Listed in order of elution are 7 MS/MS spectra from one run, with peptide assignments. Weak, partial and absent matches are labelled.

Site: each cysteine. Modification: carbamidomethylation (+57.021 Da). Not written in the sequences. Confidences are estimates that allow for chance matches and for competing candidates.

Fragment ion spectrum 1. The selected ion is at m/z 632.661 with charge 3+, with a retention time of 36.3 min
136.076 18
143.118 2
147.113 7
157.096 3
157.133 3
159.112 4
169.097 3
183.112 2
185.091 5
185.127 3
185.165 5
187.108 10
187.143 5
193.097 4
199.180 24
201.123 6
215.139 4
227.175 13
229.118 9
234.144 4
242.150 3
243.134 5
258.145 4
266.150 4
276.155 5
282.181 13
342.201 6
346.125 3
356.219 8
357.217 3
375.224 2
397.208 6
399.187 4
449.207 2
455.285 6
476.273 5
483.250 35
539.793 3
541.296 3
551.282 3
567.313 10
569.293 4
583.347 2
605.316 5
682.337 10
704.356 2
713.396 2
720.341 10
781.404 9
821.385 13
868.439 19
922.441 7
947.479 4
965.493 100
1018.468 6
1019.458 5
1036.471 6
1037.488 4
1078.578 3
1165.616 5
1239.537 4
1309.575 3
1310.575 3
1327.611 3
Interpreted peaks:
147.113 → y1
276.155 → y2
375.224 → y3
476.273 → y4
605.316 → y5
720.341 → y6
821.385 → y7
922.441 → y8
1036.471 → y9
1327.611 → y12
227.175 → b2
356.219 → b3
455.285 → b4
258.145 → y2-H2O
357.217 → y3-H2O
1018.468 → y9-H2O
1019.458 → y9-NH3
1239.537 → y11-NH3
1309.575 → y12-H2O
1310.575 → y12-NH3
199.180 → a2
242.150 → int(IAG)
342.201 → int(IEV)
346.125 → int(TDE)
136.076 → immonium Y
Plausible peptides:
1) LIEVIAGYNTTDETVEK selected as M+1	confident, 99%
PTMs: none
Formula: C83H135N19O31
Explained intensity: 34%

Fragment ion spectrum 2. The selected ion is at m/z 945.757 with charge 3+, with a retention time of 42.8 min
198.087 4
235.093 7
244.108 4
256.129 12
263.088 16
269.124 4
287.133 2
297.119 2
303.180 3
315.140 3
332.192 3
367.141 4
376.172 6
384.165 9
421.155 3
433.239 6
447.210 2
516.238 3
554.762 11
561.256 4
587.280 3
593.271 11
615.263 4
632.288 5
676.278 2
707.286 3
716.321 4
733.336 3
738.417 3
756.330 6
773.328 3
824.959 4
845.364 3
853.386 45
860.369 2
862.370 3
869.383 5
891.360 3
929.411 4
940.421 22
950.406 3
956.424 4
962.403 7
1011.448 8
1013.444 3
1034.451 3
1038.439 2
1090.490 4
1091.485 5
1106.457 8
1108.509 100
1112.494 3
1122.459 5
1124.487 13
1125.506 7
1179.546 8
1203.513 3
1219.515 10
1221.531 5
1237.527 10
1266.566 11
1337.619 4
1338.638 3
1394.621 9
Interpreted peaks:
332.192 → y3
433.239 → y4
593.271 → y5
756.330 → y6
853.386 → y7
940.421 → y8
1011.448 → y9
1108.509 → y10
554.762 → y10++
1179.546 → y11
1266.566 → y12
1337.619 → y13
1394.621 → y14
263.088 → b2
376.172 → b3
447.210 → b4
561.256 → b5
632.288 → b6
733.336 → b7
1237.527 → b12
1090.490 → y10-H2O
1091.485 → y10-NH3
1013.444 → y19-H2O++
615.263 → b6-NH3
716.321 → b7-NH3
773.328 → b8-NH3
1106.457 → b11-H2O
1219.515 → b12-H2O
235.093 → a2
256.129 → int(SAP)
269.124 → int(NAT-H2O)
287.133 → int(NAT)
421.155 → int(PYC)
676.278 → int(PASPYC)
707.286 → int(PYCTNA)
Plausible peptides:
1) MMIANATGCSSIW(+15.99)GASAPASPYCTNAK selected as M+2	confident, 99%
PTMs: oxidation on W13
Formula: C118H185N33O40S4
Explained intensity: 75%

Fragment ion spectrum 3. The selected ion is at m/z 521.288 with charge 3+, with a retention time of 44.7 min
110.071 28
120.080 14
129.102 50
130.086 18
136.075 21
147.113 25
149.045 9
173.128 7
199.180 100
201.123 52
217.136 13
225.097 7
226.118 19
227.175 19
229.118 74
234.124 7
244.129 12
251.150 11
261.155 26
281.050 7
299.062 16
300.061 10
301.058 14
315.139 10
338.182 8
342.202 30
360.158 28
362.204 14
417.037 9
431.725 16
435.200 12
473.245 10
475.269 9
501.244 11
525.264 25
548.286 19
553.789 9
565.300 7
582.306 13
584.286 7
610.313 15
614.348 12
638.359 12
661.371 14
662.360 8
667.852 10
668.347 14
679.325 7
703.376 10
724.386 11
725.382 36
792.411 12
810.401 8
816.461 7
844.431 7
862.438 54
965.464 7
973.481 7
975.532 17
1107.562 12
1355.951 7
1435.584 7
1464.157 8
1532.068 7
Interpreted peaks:
147.113 → y1
261.155 → y2
362.204 → y3
525.264 → y4
638.359 → y5
725.382 → y6
862.438 → y7
431.725 → y7++
975.532 → y8
553.789 → y9++
667.852 → y11++
724.386 → y12++
227.175 → b2
342.202 → b3
129.102 → y1-H2O
130.086 → y1-NH3
244.129 → y2-NH3
844.431 → y7-H2O
199.180 → a2
173.128 → int(SI-CO)
201.123 → int(SI)
225.097 → int(HS)
229.118 → int(LD)
251.150 → int(IH)
338.182 → int(IHS)
360.158 → int(DLM)
473.245 → int(LDLM)
501.244 → int(HSIY)
110.071 → immonium H
136.075 → immonium Y
Plausible peptides:
1) LLDLMIHSIYTNK selected as M+1	confident, 99%
PTMs: none
Formula: C71H117N17O20S
Explained intensity: 68%

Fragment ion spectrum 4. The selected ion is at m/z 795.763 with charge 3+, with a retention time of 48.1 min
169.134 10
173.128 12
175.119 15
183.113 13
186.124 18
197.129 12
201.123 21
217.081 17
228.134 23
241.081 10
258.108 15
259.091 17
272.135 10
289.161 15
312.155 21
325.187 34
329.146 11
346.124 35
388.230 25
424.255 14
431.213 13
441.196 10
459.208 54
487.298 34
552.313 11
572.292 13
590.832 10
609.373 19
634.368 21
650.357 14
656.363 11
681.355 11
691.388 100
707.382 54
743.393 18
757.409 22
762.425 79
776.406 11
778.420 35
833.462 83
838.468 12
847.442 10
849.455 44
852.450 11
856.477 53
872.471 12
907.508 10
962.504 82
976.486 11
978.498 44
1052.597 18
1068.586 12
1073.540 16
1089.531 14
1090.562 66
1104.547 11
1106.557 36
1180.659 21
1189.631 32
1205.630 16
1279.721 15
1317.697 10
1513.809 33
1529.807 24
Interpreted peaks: none
Plausible peptides: no confident match

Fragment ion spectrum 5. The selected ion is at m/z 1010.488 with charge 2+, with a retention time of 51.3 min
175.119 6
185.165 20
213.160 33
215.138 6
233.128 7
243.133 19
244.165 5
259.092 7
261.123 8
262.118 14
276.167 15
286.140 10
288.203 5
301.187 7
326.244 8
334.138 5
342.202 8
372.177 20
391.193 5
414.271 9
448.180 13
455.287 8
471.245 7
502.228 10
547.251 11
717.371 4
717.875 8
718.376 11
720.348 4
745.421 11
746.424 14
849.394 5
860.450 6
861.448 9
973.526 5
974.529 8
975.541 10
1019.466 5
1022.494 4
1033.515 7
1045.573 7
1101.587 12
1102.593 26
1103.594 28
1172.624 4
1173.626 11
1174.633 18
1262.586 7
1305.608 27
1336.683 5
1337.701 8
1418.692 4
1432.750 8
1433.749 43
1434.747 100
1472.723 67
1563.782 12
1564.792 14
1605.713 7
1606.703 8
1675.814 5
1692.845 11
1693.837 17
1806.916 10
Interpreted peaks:
175.119 → y1
276.167 → y2
391.193 → y3
720.348 → y6
849.394 → y7
1033.515 → y9
1262.586 → y11
1472.723 → y13
334.138 → b3
448.180 → b4
547.251 → b5
Plausible peptides:
1) ADFNVPINDALEITDDTR selected as M+1	confident, 99%
PTMs: none
Formula: C86H135N23O33
Explained intensity: 17%

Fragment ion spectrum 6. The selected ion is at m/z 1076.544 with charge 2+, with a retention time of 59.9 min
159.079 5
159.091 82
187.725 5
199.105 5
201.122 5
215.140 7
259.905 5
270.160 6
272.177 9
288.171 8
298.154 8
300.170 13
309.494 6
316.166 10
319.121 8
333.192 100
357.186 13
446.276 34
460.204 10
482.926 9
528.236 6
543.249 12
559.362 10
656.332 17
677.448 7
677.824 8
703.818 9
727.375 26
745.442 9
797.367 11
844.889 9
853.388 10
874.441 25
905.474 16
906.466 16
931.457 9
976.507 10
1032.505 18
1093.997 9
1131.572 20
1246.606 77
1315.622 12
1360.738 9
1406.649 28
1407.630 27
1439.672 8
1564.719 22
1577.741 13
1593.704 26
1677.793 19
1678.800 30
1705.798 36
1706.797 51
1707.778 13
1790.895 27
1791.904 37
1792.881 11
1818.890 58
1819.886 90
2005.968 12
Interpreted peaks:
333.192 → y2
446.276 → y3
559.362 → y4
745.442 → y5
905.474 → y6
357.186 → b3
543.249 → b5
656.332 → b6
727.375 → b7
874.441 → b8
931.457 → b9
1032.505 → b10
1131.572 → b11
1246.606 → b12
1406.649 → b13
703.818 → b13++
1705.798 → b15
853.388 → b15++
1818.890 → b16
316.166 → y2-NH3
844.889 → b15-NH3++
1677.793 → a15
1790.895 → a16
201.122 → int(TV)
272.177 → int(WL-CO)
300.170 → int(WL)
460.204 → int(CWL)
159.091 → immonium W
1678.800 → a15 13C
1706.797 → b15 13C
1791.904 → a16 13C
1819.886 → b16 13C
Plausible peptides:
1) AERGELAFGTVDCWLLWK selected as M+1	confident, 99%
PTMs: only the fixed ones
Formula: C99H147N25O27S
Explained intensity: 76%

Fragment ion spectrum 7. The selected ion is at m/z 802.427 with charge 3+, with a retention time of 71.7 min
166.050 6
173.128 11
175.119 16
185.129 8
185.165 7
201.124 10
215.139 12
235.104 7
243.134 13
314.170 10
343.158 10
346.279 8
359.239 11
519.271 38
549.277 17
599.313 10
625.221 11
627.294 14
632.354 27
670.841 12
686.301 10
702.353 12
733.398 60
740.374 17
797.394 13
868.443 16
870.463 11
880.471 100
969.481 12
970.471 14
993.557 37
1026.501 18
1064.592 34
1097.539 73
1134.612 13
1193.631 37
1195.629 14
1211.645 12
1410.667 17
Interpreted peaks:
175.119 → y1
359.239 → y3
519.271 → y4
632.354 → y5
733.398 → y6
880.471 → y7
993.557 → y8
1064.592 → y9
1193.631 → y10
627.294 → b6
740.374 → b7
797.394 → b8
868.443 → b9
969.481 → b10
1026.501 → b11
1097.539 → b12
549.277 → b12++
185.129 → int(AI)
215.139 → int(TL)
243.134 → int(IE)
314.170 → int(AIE)
Plausible peptides:
1) SMTGHLLGATGAIEAIFTLCALR selected as M+2	confident, 99%
PTMs: only the fixed ones
Formula: C105H175N29O31S2
Explained intensity: 75%

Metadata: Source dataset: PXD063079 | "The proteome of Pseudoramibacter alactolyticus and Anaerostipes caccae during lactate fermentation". The study's record names Anaerostipes caccae and Pseudoramibacter alactolyticus. The sample: material: cells; time: mid-exponential phase. Enzymatic digestion was performed using trypsin. Fragmentation by HCD; spectra measured on Q Exactive.